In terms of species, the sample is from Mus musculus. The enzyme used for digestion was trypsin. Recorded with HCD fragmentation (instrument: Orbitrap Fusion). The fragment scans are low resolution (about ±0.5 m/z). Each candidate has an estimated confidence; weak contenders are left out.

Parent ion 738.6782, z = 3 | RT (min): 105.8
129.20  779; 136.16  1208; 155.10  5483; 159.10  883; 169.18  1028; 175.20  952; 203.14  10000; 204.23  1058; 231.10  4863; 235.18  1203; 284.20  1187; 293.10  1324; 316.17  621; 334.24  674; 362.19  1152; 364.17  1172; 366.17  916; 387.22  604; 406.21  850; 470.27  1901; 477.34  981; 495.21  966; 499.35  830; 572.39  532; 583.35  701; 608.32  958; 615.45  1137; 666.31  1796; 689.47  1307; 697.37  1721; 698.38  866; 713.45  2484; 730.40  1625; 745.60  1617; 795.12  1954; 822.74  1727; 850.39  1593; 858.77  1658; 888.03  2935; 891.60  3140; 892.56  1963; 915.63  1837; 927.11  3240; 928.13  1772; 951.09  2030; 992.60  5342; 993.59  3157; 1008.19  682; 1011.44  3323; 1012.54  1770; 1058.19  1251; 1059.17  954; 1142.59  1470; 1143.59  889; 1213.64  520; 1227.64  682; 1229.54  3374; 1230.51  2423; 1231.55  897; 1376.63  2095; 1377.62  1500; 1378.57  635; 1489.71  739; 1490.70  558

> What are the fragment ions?
| m/z | ion |
|---|---|
| 284.20 | y2+ |
| 470.27 | y4+ |
| 583.35 | y5+ |
| 697.37 | y6+ |
| 1011.44 | y8+ |
| 1142.59 | y9+ |
| 1229.54 | y10+ |
| 615.45 | y10++ |
| 1376.63 | y11+ |
| 1489.71 | y12+ |
| 745.60 | y12++ |
| 891.60 | y14++ |
| 927.11 | y15++ |
| 992.60 | y16++ |
| 1058.19 | y17++ |
| 231.10 | b2+ |
| 362.19 | b3+ |
| 129.20 | y1-H2O+ |
| 203.14 | a2+ |
| 334.24 | a3+ |
| 136.16 | imm(Y) |
| 159.10 | imm(W) |
| 698.38 | y6+ 13C |
| 1012.54 | y8+ 13C |
| 1143.59 | y9+ 13C |
| 1230.51 | y10+ 13C |
| 1377.62 | y11+ 13C |
| 1490.70 | y12+ 13C |

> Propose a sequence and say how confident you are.
VMMAYELFSMWQNLGEHK (99%)